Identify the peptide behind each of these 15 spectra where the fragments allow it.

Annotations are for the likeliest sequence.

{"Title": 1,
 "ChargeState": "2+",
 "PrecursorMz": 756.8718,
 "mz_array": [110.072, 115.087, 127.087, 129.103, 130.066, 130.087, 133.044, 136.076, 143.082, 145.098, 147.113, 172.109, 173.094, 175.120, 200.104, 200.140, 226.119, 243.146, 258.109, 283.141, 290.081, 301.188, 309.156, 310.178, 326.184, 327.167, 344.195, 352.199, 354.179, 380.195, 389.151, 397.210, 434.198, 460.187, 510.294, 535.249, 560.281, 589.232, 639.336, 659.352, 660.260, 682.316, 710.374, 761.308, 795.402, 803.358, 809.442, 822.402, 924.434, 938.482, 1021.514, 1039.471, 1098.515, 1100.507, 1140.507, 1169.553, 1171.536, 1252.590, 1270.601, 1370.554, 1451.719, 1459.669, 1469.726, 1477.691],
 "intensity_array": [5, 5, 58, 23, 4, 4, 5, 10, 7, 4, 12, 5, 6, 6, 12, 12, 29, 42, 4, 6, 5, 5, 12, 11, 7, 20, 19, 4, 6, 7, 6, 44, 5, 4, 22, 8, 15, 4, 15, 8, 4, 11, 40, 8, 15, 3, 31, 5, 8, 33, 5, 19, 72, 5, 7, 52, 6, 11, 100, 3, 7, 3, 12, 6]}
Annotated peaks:
y(1) +K: 147.11
y(2) +Y: 310.18
y(3) +S: 397.21
y(4) +I: 510.29
y(5) +E: 639.34
y(6) +A: 710.37
y(7) +V: 809.44
y(8) +E: 938.48
y(9) +C(+57.02): 1098.52
y(10) +A: 1169.55
y(11) +T: 1270.60
b(2) +AK(+43.01): 243.15
b(3) +T: 344.20
y(1)-H2O: 129.10
y(1)-NH3: 130.09
y(11)-H2O: 1252.59
b(2)-NH3: 226.12
b(3)-H2O: 326.18
b(3)-NH3: 327.17
int. TA-CO: 145.10
int. TA: 173.09
int. C(+57.02)E: 290.08
int. C(+57.02)EV: 389.15
int. AC(+57.02)EV: 460.19
imm C(cam): 133.04
imm Y: 136.08
First choice: AK(+43.01)TAC(+57.02)EVAEISYK 0.90
Calculated mass: 1511.7290 Da
Intensity explained: 66%

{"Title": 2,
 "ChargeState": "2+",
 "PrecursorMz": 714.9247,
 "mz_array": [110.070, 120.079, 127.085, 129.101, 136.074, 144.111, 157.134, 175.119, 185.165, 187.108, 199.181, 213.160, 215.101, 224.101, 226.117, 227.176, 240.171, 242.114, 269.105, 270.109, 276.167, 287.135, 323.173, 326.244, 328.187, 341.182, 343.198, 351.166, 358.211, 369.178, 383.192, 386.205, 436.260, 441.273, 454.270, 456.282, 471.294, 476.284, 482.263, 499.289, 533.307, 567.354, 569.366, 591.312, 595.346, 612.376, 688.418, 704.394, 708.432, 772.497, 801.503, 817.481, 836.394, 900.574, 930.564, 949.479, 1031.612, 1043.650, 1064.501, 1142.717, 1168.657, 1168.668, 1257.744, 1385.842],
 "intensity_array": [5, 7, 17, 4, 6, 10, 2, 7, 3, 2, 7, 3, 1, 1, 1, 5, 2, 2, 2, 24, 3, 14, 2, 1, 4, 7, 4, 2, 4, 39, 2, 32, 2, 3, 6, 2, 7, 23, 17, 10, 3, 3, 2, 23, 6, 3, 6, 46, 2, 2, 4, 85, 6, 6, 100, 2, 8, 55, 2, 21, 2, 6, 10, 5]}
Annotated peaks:
y(1) +R: 175.12
y(2) +T: 276.17
y(4) +SI: 476.28
y(5) +D: 591.31
y(6) +L: 704.39
y(7) +L: 817.48
y(8) +I: 930.56
y(9) +I: 1043.65
y(10) +V: 1142.72
y(11) +D: 1257.74
b(2) +K(+43.01)D: 287.14
b(3) +V: 386.21
b(4) +I: 499.29
b(5) +I: 612.38
b(2)-NH3: 270.11
b(3)-NH3: 369.18
b(4)-NH3: 482.26
b(5)-NH3: 595.35
b(6)-NH3: 708.43
a(1): 144.11
a(3): 358.21
a(4): 471.29
int. VI-CO: 185.17
int. II-CO: 199.18
int. VI: 213.16
int. II: 227.18
int. VII: 326.24
int. DVI: 328.19
int. DVII: 441.27
First choice: K(+43.01)DVIILLDSITR 0.85
Calculated mass: 1427.8348 Da
Intensity explained: 81%

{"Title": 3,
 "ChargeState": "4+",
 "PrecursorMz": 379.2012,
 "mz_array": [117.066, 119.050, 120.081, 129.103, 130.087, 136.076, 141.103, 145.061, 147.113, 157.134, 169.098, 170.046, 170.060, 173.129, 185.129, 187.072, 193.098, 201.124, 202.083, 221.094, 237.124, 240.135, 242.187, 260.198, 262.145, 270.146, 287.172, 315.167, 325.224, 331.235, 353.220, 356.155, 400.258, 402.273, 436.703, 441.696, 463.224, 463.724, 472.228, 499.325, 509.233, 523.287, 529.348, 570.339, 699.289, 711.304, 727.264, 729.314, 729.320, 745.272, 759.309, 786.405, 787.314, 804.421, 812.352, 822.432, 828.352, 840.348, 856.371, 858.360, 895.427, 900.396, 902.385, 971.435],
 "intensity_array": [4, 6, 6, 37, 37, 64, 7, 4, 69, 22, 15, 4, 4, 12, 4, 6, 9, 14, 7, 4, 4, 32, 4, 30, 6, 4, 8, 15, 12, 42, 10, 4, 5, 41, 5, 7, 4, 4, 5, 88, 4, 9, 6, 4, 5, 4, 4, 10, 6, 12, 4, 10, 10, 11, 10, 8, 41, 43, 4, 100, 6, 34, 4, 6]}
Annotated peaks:
y(1) +K: 147.11
y(2) +I: 260.20
y(3) +A: 331.24
y(4) +A: 402.27
y(5) +P: 499.33
y(8) +GE(+23.96)I: 822.43
b(2) +LS: 201.12
b(4) +GG: 315.17
b(9): 902.39
y(1)-H2O: 129.10
y(1)-NH3: 130.09
y(2)-H2O: 242.19
y(8)-H2O: 804.42
b(3)-H2O: 240.14
a(2): 173.13
a(4): 287.17
int. SG-CO: 117.07
int. PA-CO: 141.10
int. SG: 145.06
int. AI-CO: 157.13
int. PA: 169.10
int. AI: 185.13
int. YG-CO: 193.10
int. SGG: 202.08
int. YG: 221.09
int. IPAA: 353.22
imm Y: 136.08
First choice: LSGGLTYGEIPAAIK plus an aluminium ion in place of three protons (+23.958 Da), site not determined 0.90

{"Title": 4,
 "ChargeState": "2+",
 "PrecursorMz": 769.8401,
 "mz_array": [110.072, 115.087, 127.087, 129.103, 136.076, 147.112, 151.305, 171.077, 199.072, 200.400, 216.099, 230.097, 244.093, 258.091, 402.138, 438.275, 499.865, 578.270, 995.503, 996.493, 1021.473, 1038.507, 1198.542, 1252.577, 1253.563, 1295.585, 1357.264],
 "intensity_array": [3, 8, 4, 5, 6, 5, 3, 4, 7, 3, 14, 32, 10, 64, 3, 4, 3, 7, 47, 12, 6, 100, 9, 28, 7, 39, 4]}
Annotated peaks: no ion series assigned
First choice: unknown

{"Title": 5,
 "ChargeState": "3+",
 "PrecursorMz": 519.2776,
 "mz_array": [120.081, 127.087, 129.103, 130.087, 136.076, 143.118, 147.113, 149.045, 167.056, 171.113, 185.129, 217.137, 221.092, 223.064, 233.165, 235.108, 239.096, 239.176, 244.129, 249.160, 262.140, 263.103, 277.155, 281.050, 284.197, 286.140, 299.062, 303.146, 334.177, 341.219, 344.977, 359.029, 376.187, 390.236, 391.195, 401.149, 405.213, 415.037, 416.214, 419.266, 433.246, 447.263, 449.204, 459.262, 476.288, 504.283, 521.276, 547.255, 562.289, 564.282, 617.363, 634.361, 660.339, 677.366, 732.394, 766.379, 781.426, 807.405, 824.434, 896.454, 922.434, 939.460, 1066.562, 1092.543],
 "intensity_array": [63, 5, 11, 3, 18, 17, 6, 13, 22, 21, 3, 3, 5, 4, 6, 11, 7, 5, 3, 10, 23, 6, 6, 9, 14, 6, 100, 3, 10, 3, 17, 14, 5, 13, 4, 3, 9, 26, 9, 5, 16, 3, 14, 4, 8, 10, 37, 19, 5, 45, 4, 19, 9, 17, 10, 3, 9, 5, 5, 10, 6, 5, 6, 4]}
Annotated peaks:
y(1) +K: 147.11
y(2) +D: 262.14
y(4) +MK(+43.01): 564.28
y(5) +L: 677.37
y(6) +F: 824.43
y(7) +D: 939.46
b(2) +VA: 171.11
b(3) +L: 284.20
b(4) +Y: 447.26
b(5) +G: 504.28
b(6) +I: 617.36
b(7) +D: 732.39
y(1)-H2O: 129.10
y(1)-NH3: 130.09
y(2)-H2O: 244.13
y(3)-NH3: 416.21
y(4)-NH3: 547.26
y(5)-NH3: 660.34
y(6)-NH3: 807.41
y(7)-NH3: 922.43
y(9)-NH3: 1092.54
a(2): 143.12
a(4): 419.27
a(5): 476.29
int. AL: 185.13
int. YG: 221.09
int. DF-CO: 235.11
int. LY-CO: 249.16
int. DF: 263.10
int. LY: 277.16
int. GID: 286.14
int. MK(+43.01): 303.15
int. LYG: 334.18
int. IDF: 376.19
int. ALYG: 405.21
int. YGID: 449.20
imm F: 120.08
imm Y: 136.08
First choice: VALYGIDFLMK(+43.01)DK 0.90
Calculated mass: 1554.8116 Da
Intensity explained: 54%

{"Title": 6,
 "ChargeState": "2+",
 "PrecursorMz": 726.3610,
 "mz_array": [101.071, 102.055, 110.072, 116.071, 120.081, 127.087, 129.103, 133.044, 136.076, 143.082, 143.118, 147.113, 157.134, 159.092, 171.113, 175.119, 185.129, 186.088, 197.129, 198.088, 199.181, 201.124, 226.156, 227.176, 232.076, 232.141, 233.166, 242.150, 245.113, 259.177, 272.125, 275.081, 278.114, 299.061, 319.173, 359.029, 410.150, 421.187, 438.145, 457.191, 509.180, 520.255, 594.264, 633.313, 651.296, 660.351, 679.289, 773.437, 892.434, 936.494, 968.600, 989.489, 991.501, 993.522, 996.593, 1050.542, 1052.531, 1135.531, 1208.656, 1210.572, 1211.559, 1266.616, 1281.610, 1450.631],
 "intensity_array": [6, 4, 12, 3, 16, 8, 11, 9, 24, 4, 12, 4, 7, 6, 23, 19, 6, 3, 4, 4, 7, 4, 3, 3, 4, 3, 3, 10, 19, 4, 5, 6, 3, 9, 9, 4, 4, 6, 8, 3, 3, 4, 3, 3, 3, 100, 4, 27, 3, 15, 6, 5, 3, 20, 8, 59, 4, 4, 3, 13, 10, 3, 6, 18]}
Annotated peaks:
y(1) +R: 175.12
y(2) +G: 232.14
y(3) +S: 319.17
y(6) +PMI: 660.35
y(7) +I: 773.44
y(8) +Y: 936.49
y(9) +G: 993.52
y(10) +G: 1050.54
y(11) +C(+57.02): 1210.57
y(12) +A: 1281.61
b(2) +VA: 171.11
b(3) +A: 242.15
b(7): 679.29
a(2): 143.12
a(7): 651.30
int. AA: 143.08
int. IS: 201.12
int. AC(+57.02): 232.08
int. C(+57.02)GG: 275.08
int. GGY: 278.11
int. C(+57.02)GGY: 438.15
imm C(cam): 133.04
imm Y: 136.08
First choice: VAAC(+57.02)GGYIPMISGR 0.99
Calculated mass: 1450.7061 Da
Intensity explained: 61%
Peptide ends: one end was not made by the enzyme

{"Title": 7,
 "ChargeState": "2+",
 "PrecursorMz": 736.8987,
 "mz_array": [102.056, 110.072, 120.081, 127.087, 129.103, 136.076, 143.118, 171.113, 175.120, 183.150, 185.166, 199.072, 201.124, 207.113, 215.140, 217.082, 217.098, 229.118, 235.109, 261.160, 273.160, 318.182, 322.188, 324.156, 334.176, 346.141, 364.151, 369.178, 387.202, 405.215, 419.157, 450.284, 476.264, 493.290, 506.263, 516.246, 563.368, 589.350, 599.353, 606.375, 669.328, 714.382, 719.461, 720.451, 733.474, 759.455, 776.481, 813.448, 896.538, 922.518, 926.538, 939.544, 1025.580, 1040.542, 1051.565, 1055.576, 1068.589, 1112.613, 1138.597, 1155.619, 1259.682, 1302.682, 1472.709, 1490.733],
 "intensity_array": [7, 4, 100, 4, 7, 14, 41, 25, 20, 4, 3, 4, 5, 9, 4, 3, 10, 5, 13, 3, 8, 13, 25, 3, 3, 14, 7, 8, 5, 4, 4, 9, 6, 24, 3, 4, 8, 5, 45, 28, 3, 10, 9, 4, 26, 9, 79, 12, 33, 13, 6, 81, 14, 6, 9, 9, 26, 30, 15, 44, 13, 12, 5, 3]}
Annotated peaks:
y(1) +R: 175.12
y(2) +F: 322.19
y(3) +K(+43.01): 493.29
y(4) +L: 606.38
y(5) +L: 719.46
y(6) +G: 776.48
y(7) +Y: 939.54
y(8) +E: 1068.59
y(9) +S: 1155.62
y(10) +F: 1302.68
b(2) +GI: 171.11
b(3) +F: 318.18
b(4) +S: 405.22
y(3)-NH3: 476.26
y(4)-NH3: 589.35
y(6)-NH3: 759.46
y(7)-NH3: 922.52
y(8)-NH3: 1051.57
y(9)-NH3: 1138.60
b(4)-H2O: 387.20
b(5)-H2O: 516.25
a(2): 143.12
int. SE-H2O: 199.07
int. FS-CO: 207.11
int. SE: 217.08
int. FS-H2O: 217.10
int. FS: 235.11
int. IF: 261.16
int. YGL: 334.18
int. FSE-H2O: 346.14
int. FSE: 364.15
imm E: 102.06
imm F: 120.08
imm Y: 136.08
First choice: GIFSEYGLLK(+43.01)FR 0.90
Calculated mass: 1471.7823 Da
Intensity explained: 70%

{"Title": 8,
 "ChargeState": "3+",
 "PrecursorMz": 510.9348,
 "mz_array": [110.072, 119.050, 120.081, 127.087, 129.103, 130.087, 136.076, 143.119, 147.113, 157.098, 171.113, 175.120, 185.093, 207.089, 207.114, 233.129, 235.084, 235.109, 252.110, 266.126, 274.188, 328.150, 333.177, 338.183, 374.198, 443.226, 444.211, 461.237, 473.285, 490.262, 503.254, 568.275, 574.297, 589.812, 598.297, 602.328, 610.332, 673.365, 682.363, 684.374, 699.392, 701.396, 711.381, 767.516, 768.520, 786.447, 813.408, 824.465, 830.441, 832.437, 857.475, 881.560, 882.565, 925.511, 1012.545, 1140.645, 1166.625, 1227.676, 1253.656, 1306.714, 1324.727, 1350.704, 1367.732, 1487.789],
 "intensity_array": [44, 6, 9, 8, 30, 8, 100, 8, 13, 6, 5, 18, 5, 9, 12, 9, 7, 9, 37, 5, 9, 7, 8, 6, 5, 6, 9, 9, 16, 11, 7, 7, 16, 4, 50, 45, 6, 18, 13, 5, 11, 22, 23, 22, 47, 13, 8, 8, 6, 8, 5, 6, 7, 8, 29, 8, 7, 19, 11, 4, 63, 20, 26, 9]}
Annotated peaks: no ion series assigned
First choice: none found

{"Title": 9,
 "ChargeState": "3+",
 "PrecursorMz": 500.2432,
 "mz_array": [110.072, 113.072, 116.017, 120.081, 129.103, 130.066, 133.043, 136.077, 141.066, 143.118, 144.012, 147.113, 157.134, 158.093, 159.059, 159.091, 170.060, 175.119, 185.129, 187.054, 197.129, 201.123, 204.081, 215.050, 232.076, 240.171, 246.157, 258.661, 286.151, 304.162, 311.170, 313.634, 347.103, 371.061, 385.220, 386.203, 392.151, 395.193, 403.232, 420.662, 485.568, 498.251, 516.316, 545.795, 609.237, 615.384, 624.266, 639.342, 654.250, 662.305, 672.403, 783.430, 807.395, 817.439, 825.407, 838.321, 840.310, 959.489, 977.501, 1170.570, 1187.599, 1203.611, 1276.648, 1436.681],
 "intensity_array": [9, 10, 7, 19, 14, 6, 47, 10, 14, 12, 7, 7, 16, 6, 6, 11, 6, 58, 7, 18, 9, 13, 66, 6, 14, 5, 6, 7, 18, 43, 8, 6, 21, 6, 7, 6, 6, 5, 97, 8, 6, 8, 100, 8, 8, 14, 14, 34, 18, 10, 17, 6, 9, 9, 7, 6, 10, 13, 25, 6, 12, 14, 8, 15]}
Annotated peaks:
y(1) +R: 175.12
y(2) +E: 304.16
y(3) +V: 403.23
y(4) +I: 516.32
y(4)^2: 258.66
y(5) +V: 615.38
b(2) +C(+57.02)A: 232.08
b(3) +D(+23.96): 371.06
b(6) +LGL: 654.25
y(1)-NH3: 158.09
y(2)-H2O: 286.15
y(3)-H2O: 385.22
y(3)-NH3: 386.20
a(1): 133.04
a(2): 204.08
int. TV: 201.12
First choice: C(+57.02)ADLGLETVIVER with an aluminium ion in place of three protons (+23.958 Da) (unlocalised) 0.90

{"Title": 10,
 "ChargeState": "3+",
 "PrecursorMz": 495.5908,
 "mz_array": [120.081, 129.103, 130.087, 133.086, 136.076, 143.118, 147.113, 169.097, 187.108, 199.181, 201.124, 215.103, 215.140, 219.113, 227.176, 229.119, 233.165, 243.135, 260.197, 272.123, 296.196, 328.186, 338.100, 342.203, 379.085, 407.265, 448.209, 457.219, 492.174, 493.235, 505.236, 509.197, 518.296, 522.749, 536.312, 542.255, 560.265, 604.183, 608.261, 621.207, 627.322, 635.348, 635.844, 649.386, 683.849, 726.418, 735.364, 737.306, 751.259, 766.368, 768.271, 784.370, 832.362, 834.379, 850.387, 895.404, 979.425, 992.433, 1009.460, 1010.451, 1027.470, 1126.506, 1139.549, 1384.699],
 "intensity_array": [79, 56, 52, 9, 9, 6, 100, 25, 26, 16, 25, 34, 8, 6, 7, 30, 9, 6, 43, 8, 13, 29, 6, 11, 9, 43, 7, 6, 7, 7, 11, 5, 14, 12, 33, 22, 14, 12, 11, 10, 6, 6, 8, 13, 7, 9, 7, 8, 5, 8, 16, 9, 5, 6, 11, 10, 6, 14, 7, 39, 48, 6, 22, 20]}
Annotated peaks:
y(1) +K: 147.11
y(2) +L: 260.20
y(3) +F: 407.27
y(4) +E: 536.31
y(5) +I: 649.39
y(8)^2 +NQE(+23.96): 522.75
y(10)^2 +LL: 635.84
b(2) +VD: 215.10
b(3) +L: 328.19
y(1)-H2O: 129.10
y(1)-NH3: 130.09
y(4)-H2O: 518.30
y(6)-H2O: 784.37
y(7)-NH3^2: 457.22
y(8)-NH3: 1027.47
y(9)-H2O: 1139.55
y(10)-NH3^2: 627.32
a(2): 187.11
int. LL-CO: 199.18
int. DL-CO: 201.12
int. IE-CO: 215.14
int. LL: 227.18
int. DL: 229.12
int. IE: 243.14
int. DLL: 342.20
int. LNQE(+23.96): 509.20
imm F: 120.08
First choice: VDLLNQEIEFLK with an aluminium ion in place of three protons (+23.958 Da) (unlocalised) 0.90

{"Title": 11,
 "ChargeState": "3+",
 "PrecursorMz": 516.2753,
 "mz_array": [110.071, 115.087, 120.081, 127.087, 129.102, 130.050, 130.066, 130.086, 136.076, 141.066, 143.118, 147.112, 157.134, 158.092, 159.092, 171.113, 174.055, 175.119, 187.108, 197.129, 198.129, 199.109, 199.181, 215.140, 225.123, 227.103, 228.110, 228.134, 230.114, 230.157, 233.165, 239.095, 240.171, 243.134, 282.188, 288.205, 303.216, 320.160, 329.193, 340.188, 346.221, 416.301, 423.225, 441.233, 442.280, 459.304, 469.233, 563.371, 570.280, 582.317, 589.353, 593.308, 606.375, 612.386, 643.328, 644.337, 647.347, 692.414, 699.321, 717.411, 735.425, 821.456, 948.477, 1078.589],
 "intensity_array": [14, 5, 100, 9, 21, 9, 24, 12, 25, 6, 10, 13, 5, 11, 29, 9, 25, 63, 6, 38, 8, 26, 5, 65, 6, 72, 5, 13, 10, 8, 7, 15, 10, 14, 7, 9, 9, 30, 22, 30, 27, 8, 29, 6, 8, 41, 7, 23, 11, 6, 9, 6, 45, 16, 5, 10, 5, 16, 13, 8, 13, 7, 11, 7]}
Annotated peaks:
y(1) +R: 175.12
y(2) +K(+43.01): 346.22
y(3) +I: 459.30
y(3)^2: 230.16
y(4) +F: 606.38
y(5) +E: 735.43
y(8) +LTE: 1078.59
b(2) +EL: 243.13
b(3) +P: 340.19
b(4) +E: 469.23
b(5) +L: 582.32
y(1)-NH3: 158.09
y(2)-NH3: 329.19
y(3)-NH3: 442.28
y(4)-NH3: 589.35
y(5)-H2O: 717.41
y(7)-NH3: 948.48
y(10)-NH3^2: 644.34
b(2)-H2O: 225.12
a(2): 215.14
a(4): 441.23
int. PE-CO: 199.11
int. PE: 227.10
int. PELTE: 570.28
int. PELTEE: 699.32
imm F: 120.08
First choice: ELPELTEEFIK(+43.01)R 0.90
Calculated mass: 1545.8039 Da
Intensity explained: 56%

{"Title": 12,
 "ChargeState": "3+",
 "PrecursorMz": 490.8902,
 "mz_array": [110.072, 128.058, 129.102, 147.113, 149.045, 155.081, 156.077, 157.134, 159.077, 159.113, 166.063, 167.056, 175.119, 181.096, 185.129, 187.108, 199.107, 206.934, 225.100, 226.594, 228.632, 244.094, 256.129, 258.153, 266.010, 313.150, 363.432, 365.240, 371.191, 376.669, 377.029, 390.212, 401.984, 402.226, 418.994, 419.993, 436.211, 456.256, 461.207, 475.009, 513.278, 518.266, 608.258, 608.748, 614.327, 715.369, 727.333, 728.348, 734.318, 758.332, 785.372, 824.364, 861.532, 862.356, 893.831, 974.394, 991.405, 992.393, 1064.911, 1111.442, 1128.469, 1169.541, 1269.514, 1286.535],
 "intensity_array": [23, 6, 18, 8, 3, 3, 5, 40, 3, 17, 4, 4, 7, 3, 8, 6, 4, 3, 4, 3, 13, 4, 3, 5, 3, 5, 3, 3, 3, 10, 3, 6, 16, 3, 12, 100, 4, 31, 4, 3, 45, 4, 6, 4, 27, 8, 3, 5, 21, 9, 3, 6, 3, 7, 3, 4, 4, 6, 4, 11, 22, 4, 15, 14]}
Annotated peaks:
y(1) +R: 175.12
y(3) +QS: 390.21
y(4) +Q: 518.27
y(7) +N(+0.98)DN: 862.36
y(8) +E: 991.41
y(9) +H: 1128.47
y(10)^2 +S: 608.26
y(11) +A: 1286.54
b(2) +AI: 185.13
y(8)-NH3: 974.39
y(9)-NH3: 1111.44
y(11)-NH3: 1269.51
a(2): 157.13
imm H: 110.07
First choice: AIASHEN(+0.98)DNQQSR 0.35; ALASHEN(+0.98)DNQQSR 0.35; AIASHENDN(+0.98)QQSR 0.25

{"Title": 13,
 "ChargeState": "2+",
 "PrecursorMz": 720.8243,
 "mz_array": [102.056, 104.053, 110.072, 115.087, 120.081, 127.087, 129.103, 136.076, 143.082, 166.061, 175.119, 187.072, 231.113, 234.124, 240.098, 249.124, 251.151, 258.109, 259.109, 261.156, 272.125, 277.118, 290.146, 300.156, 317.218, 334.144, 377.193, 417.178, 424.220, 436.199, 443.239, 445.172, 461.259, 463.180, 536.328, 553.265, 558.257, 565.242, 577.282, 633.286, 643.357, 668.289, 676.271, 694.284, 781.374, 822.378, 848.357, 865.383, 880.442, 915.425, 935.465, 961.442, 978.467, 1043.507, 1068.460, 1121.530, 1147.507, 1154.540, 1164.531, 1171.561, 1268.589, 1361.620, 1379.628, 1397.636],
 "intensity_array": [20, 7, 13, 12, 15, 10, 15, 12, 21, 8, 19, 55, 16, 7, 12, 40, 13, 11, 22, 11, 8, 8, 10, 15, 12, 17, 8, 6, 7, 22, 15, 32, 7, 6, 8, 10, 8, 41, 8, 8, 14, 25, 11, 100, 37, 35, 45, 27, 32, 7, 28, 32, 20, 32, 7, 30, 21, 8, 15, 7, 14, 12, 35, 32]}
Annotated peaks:
y(1) +R: 175.12
y(3) +TC(+57.02): 436.20
y(4) +E: 565.24
y(5) +E: 694.28
y(6) +K(+43.01): 865.38
y(7) +L: 978.47
y(9) +GE: 1164.53
b(2) +EF: 277.12
b(3) +G: 334.14
b(4) +E: 463.18
y(5)-H2O: 676.27
y(6)-NH3: 848.36
y(7)-NH3: 961.44
y(9)-NH3: 1147.51
b(2)-H2O: 259.11
b(4)-H2O: 445.17
b(5)-H2O: 558.26
a(1): 102.06
a(2): 249.12
int. GE: 187.07
int. GEL: 300.16
imm F: 120.08
First choice: EFGELK(+43.01)EETC(+57.02)R 0.90
Calculated mass: 1439.6351 Da
Intensity explained: 48%

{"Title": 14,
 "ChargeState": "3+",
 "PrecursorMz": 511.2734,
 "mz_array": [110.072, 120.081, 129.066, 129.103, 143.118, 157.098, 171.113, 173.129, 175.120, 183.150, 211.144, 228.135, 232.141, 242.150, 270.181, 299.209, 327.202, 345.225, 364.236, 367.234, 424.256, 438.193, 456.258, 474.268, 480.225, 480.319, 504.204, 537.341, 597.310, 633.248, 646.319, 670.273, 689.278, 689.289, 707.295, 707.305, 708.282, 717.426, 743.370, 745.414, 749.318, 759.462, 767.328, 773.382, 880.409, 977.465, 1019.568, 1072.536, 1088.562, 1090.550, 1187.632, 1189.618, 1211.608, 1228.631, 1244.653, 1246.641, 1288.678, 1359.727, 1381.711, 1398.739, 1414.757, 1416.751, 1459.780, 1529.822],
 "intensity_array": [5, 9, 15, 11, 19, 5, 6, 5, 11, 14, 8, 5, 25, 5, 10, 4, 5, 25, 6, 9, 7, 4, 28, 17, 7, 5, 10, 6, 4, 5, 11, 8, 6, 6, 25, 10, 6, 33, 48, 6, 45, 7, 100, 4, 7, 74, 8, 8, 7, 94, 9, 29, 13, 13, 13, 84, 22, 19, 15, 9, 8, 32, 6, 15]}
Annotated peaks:
y(1) +R: 175.12
y(2) +G: 232.14
y(3) +L: 345.23
y(4) +E: 474.27
y(6) +GD(+23.96): 670.27
y(7) +P: 767.33
y(8) +I: 880.41
y(9) +P: 977.47
y(10) +L: 1090.55
y(11) +V: 1189.62
b(2) +AG: 129.07
b(3) +I: 242.15
y(4)-H2O: 456.26
y(7)-H2O: 749.32
y(10)-H2O: 1072.54
b(5)-H2O: 424.26
b(6)-H2O: 537.34
int. GI-CO: 143.12
int. GI: 171.11
int. LP-CO: 183.15
int. LP: 211.14
int. PIPGD(+23.96): 504.20
int. PIPGD(+23.96)E: 633.25
First choice: AGITVLPIPGDELGR with an aluminium ion in place of three protons (+23.958 Da); the site is not settled 0.90

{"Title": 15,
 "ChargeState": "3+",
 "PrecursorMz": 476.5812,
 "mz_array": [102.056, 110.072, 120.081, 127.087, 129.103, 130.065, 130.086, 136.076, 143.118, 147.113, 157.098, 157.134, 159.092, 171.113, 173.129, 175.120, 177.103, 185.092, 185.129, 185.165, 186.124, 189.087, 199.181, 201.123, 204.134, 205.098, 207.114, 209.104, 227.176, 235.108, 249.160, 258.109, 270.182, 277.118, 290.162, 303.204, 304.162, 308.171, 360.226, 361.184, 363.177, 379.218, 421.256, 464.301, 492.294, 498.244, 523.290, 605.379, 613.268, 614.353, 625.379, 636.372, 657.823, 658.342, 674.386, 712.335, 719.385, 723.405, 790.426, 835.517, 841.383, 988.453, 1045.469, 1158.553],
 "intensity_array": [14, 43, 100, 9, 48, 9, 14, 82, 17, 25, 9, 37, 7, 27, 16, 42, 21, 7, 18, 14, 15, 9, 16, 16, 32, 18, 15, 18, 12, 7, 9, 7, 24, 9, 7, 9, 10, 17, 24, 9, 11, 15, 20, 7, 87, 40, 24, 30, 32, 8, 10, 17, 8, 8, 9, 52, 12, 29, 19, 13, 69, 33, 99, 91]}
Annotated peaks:
y(1) +R: 175.12
y(2) +E: 304.16
y(3) +H(+57.02): 498.24
y(4) +D: 613.27
y(5) +V: 712.34
y(6) +E: 841.38
y(7) +F: 988.45
y(8) +G: 1045.47
y(9) +L: 1158.55
y(11)^2 +GV: 657.82
b(2) +LG: 171.11
b(3) +V: 270.18
a(2): 143.12
int. GV-CO: 129.10
int. GV: 157.10
int. GF-CO: 177.10
int. GF: 205.10
int. FE: 277.12
imm E: 102.06
imm H: 110.07
imm F: 120.08
First choice: LGVLGFEVDH(+57.02)ER 0.50; LGVLGFEVDHE(+57.02)R 0.25
Too few site-determining ions to place the modification firmly.

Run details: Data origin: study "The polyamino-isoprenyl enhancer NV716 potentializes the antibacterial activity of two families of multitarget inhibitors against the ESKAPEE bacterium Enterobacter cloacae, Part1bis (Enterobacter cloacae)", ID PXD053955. Organism: Enterobacter cloacae. The digest was prepared with trypsin. For these measurements the instrument was Q Exactive Plus. Where isotope peaks gave a fragment's charge, it was converted to its singly charged m/z.